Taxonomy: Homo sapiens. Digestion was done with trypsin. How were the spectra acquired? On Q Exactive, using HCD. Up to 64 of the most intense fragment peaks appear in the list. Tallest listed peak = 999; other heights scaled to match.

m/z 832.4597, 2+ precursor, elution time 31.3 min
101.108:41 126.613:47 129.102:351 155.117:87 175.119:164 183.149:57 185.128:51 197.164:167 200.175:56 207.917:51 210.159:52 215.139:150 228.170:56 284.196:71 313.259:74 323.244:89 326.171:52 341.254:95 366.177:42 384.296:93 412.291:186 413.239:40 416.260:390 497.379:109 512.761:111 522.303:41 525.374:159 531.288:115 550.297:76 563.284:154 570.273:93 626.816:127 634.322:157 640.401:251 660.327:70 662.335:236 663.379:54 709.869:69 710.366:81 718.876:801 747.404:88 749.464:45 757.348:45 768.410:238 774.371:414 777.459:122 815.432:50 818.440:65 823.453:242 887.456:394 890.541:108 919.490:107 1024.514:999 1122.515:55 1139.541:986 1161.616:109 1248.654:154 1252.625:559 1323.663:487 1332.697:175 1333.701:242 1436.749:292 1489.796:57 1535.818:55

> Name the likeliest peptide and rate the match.
* KVLAIDHLNEDQLR, 99%

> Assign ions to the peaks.
101.108 a1; 175.119 y1; 185.128 internal LA; 200.175 a2; 210.159 b2-H2O; 228.170 b2; 284.196 internal VLA; 313.259 a3; 323.244 b3-H2O; 341.254 b3; 366.177 internal IDH; 384.296 a4; 412.291 b4; 413.239 internal LAID; 416.260 y3; 497.379 a5; 512.761 y8 2+; 525.374 b5; 531.288 y4; 570.273 y9 2+; 626.816 y10 2+; 640.401 b6; 660.327 y5; 662.335 y11 2+; 709.869 y12-H2O 2+; 710.366 y12-NH3 2+; 718.876 y12 2+; 749.464 a7; 757.348 y6-NH3; 768.410 y13 2+; 774.371 y6; 777.459 b7; 823.453 parent-H2O 2+; 887.456 y7; 890.541 b8; 1024.514 y8; 1122.515 y9-NH3; 1139.541 y9; 1248.654 b11; 1252.625 y10; 1323.663 y11; 1436.749 y12; 1489.796 b13; 1535.818 y13